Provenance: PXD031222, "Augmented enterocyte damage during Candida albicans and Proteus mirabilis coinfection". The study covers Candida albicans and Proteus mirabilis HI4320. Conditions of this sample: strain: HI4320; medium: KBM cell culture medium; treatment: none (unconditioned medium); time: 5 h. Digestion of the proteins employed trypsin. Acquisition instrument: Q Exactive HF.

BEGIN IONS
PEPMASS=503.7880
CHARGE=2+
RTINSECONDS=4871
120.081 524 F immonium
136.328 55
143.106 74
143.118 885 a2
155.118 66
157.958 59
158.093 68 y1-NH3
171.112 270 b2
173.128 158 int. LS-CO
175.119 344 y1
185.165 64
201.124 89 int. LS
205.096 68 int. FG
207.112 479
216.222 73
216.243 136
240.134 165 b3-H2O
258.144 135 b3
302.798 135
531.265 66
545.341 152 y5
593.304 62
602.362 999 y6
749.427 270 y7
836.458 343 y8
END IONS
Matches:
1) GLSFGGSLIR	0.99
Modifications: none
Formula: C45H75N13O13
Calculated mass: 1005.5607 Da
Precursor mass error: +0.7 ppm
Bonds covered: 5 of 9
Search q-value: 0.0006
Protein match: Glutamate dehydrogenase (gdhA, B4F018)